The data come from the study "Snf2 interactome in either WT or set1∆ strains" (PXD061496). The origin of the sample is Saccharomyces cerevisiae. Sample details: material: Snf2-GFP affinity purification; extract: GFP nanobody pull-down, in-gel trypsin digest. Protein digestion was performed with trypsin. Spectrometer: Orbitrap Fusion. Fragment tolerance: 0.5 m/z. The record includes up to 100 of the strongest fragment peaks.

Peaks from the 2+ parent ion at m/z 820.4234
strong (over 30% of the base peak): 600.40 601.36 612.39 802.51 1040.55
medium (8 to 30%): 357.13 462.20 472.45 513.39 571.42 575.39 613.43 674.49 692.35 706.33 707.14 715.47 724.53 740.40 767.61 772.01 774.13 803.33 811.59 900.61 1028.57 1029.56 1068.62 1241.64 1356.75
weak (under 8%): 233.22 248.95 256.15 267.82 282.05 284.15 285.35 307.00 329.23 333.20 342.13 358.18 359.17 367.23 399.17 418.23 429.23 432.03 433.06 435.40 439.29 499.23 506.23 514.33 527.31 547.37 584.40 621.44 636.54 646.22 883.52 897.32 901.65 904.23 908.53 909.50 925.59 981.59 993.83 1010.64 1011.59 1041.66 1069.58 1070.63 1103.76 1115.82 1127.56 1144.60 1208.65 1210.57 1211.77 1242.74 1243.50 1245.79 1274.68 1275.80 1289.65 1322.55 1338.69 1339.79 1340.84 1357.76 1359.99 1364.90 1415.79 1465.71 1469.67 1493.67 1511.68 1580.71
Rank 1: (cam)-LLDNVQANDPAREK, 90%
Mods: carbamidomethylation on the N-terminus; Molecular formula: C68H114N22O25; Theoretical neutral mass: 1638.8325 Da; Mass error: -0.2 ppm; Intensity explained: 44%; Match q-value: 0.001; Protein's organism: Saccharomyces cerevisiae; Order not fixed by the main ion series: L1-L2, A7-N8, P10-A11, R12-K14
Labelled peaks:
600.40  y5
715.47  y6
900.61  y8
1028.57  y9
1127.56  y10
1241.64  y11
621.44  y11^2
1356.75  y12
284.15  b2
399.17  b3
513.39  b4
612.39  b5
740.40  b6
925.59  b8
1040.55  b9
1208.65  b11
883.52  y8-NH3
1010.64  y9-H2O
1338.69  y12-H2O
908.53  b8-NH3
584.40  a5
514.33  b4 M+1
601.36  y5 M+1
613.43  b5 M+1
901.65  y8 M+1
909.50  b8-NH3 M+1
1029.56  y9 M+1
1041.66  b9 M+1
1242.74  y11 M+1
1339.79  y12-H2O M+1
1357.76  y12 M+1